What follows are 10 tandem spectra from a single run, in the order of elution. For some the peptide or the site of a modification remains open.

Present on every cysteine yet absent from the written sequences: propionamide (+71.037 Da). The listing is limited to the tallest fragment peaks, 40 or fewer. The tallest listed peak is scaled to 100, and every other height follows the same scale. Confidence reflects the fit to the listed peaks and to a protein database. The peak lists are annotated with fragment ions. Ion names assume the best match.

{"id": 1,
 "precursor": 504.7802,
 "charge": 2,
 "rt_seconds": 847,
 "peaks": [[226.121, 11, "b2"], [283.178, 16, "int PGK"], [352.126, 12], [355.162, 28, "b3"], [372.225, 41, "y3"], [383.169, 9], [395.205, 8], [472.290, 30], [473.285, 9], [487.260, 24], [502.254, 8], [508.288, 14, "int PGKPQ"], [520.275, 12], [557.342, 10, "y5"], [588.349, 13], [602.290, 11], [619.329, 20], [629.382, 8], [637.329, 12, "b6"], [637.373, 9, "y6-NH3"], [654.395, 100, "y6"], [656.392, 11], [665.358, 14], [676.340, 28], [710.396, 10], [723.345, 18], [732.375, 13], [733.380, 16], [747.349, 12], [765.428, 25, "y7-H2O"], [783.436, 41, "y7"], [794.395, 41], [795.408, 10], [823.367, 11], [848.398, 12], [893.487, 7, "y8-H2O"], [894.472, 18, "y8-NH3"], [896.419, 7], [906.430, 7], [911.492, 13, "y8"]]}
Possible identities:
1. PQEPGKPQK	0.99
Explained intensity: 48%
Bonds covered: 5 of 8
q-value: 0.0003
Protein match: Microtubule-associated protein 1A (MAP1A, P78559)

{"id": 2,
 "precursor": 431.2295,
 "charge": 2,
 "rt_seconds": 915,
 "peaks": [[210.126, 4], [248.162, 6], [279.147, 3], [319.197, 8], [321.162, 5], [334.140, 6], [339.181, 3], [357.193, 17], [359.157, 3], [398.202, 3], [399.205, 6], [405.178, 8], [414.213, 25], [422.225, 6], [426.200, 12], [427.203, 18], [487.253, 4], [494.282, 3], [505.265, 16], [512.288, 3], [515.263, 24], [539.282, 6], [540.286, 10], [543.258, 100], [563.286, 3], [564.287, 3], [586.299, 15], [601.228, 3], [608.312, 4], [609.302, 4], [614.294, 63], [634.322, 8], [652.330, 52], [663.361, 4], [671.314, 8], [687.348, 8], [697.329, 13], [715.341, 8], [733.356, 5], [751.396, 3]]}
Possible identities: no confident match

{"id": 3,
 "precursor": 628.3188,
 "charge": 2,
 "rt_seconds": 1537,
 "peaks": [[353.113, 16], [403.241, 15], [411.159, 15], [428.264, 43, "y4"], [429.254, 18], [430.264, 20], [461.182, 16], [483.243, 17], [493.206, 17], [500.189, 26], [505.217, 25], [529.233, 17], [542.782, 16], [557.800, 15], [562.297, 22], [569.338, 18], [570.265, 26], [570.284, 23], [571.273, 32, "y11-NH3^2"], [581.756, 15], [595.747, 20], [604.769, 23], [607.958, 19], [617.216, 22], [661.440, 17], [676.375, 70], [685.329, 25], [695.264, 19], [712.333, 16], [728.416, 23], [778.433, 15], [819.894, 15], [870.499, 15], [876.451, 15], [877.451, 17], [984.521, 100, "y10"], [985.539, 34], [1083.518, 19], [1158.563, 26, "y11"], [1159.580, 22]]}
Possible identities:
1. PCGGQNTVPGVR	0.75

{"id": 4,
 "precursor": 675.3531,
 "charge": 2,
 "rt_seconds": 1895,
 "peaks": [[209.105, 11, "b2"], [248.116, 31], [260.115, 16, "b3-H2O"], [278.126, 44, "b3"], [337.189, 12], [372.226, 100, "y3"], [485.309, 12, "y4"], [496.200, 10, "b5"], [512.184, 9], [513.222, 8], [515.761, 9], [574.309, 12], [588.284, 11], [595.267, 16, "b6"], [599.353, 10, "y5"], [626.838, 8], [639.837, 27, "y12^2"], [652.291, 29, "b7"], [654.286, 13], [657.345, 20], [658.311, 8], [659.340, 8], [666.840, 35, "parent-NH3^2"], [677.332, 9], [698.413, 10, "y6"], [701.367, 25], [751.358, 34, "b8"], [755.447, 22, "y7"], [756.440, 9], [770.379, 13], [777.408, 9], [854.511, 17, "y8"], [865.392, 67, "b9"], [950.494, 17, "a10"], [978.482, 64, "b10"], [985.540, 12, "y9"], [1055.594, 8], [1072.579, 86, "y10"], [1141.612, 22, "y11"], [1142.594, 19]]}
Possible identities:
1. AHS(-18.01)SMVGVNLPQK	0.90
Explained intensity: 73%
Bonds covered: 10 of 12
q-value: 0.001
Protein match: Phosphoglycerate kinase 1 (PGK1, P00558)

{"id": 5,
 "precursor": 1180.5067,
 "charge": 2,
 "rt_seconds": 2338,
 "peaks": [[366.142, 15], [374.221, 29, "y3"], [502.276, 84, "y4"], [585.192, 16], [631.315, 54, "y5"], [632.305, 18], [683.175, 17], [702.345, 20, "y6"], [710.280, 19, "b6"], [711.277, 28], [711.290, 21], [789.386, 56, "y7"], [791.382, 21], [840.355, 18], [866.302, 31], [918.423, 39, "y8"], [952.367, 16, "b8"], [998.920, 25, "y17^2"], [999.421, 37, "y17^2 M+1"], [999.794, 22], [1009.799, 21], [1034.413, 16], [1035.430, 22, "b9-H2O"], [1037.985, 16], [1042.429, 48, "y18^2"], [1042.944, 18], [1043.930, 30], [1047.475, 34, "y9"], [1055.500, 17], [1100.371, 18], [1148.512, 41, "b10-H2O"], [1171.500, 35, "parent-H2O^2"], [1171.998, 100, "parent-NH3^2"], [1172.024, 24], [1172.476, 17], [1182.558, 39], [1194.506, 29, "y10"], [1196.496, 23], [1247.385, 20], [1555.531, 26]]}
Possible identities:
1. LYSCGDQNTLM(+15.99)EESAEQAQR	0.99
Explained intensity: 58%
Bonds covered: 12 of 19
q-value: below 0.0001
Protein match: Dynamin-1 (DNM1, Q05193)

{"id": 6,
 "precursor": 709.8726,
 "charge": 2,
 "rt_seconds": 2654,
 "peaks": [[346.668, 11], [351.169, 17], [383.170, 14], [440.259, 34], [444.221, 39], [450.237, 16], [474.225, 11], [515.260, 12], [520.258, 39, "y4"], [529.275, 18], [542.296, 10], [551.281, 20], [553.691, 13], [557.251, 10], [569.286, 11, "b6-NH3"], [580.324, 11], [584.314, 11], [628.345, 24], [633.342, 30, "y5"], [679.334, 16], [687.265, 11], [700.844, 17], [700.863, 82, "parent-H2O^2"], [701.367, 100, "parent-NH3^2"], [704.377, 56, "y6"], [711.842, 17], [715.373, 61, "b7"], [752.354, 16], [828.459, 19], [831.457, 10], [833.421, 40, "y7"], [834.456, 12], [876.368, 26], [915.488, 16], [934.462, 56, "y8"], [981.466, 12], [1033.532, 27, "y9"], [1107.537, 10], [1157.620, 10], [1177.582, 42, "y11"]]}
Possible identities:
1. QIGSVTEAIQACK	0.99
Explained intensity: 54%
Bonds covered: 7 of 12
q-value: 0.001
Protein match: Gamma-enolase (ENO2, P09104)

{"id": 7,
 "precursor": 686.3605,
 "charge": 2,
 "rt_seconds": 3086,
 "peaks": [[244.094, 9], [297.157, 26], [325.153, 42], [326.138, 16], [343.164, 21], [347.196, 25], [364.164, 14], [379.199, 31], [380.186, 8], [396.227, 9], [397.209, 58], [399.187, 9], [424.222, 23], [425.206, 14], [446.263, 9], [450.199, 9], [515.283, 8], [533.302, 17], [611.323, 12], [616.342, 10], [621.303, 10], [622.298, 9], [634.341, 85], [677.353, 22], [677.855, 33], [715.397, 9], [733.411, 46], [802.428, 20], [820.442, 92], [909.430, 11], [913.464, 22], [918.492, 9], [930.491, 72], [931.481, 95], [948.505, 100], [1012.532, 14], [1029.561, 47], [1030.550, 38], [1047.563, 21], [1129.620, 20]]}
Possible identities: no confident match

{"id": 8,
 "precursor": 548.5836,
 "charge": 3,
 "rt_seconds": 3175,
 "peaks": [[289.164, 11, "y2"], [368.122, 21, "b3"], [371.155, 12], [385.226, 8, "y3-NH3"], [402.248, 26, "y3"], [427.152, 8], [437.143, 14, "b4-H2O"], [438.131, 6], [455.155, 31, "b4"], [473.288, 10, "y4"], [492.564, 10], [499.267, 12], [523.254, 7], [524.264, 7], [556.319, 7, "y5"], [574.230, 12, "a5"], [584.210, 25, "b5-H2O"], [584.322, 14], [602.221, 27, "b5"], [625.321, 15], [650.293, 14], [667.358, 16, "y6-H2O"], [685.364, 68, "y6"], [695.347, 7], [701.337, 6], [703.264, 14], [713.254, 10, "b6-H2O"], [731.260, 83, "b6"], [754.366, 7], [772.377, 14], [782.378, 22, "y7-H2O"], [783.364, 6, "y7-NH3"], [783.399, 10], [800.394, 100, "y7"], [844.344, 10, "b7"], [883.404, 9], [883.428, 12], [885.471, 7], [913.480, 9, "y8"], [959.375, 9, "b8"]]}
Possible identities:
1. DDHSFELDET(-18.01)ALNR	0.80
2. DDHSFELDE(-18.01)TALNR	0.05
These differ only in where the modification sits.
Protein match: Atlastin-1 (ATL1, Q8WXF7)

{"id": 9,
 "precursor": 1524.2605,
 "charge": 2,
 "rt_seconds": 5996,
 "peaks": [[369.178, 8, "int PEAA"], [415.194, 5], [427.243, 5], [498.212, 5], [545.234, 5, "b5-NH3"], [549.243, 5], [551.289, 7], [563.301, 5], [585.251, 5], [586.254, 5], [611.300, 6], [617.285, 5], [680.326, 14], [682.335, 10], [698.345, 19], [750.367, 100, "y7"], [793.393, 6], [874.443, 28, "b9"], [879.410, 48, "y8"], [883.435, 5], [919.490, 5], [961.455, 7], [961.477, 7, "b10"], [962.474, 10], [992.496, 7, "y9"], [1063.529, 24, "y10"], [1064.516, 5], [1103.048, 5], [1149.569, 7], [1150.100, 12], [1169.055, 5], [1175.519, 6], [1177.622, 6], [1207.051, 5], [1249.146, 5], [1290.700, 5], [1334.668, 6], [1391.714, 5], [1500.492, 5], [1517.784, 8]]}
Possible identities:
1. QAAYQAGLASPENSEQLIIALEPEAASIY	0.60

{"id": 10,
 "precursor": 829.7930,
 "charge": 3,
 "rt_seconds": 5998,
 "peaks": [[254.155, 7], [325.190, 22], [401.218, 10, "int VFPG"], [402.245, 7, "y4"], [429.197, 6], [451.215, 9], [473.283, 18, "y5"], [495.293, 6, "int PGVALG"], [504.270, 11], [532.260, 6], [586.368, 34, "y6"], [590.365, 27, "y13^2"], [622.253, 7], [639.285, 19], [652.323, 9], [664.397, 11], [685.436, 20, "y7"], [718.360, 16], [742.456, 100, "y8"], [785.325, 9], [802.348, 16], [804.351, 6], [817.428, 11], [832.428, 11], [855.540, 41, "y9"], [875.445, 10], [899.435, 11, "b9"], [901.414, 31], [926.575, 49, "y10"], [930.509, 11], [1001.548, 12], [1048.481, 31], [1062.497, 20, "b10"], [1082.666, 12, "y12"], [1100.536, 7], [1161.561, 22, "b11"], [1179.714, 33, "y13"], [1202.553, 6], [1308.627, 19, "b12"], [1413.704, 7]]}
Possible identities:
1. FIPGQGNNAYVFPGVALGVIAGGIR	0.99
Explained intensity: 60%
Bonds covered: 12 of 24
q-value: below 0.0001
Protein match: NADP-dependent malic enzyme, mitochondrial (ME3, Q16798)

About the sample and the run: The biological material was derived from Homo sapiens. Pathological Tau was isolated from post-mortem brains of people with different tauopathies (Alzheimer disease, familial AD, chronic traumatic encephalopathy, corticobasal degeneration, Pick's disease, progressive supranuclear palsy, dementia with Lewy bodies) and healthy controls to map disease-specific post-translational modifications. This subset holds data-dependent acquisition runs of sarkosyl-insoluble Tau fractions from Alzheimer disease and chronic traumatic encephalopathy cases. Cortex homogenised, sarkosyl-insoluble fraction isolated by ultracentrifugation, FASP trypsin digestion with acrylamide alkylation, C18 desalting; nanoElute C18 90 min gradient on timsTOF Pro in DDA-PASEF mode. The sample: material: cerebral cortex; clinical group: chronic traumatic encephalopathy; extract: sarkosyl-insoluble fraction. The protein sample was treated with trypsin for digestion. Which instrument? timsTOF Pro.